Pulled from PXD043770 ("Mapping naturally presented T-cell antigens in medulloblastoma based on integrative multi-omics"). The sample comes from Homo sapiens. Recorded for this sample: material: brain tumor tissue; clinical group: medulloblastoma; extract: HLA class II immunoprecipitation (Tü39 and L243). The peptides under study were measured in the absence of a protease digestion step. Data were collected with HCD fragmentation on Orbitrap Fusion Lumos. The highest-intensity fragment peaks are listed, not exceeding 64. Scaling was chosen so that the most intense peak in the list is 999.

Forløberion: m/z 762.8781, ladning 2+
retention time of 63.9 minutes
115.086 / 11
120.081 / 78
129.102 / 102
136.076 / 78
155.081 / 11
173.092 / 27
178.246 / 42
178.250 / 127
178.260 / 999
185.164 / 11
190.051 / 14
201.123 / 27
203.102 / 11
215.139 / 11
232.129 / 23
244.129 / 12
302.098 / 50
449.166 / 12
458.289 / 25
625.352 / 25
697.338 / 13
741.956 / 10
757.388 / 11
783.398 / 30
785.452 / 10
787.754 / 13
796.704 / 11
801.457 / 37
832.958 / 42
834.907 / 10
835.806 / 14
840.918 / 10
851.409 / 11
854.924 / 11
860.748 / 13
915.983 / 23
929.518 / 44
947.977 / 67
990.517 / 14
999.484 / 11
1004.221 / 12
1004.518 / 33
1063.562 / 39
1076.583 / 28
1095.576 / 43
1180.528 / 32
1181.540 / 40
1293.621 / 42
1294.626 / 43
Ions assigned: 232.129: y_3; 801.457: y_9; 929.518: y_10; 1076.583: y_11; 302.098: b_3; 449.166: b_4; 1180.528: b_11; 1293.621: b_12; 120.081: imm. F; 1181.540: b_11 iso1; 1294.626: b_12 iso1
Likeliest peptide: ADDFFQGTRAALVGG
Confidence: probable
Mods: none
Molecular formula: C67H101N19O22
Theoretical neutral mass: 1523.7369 Da
Error: +3.1 ppm
Intensity explained: 18%
Measured neutral mass: 1523.742 Da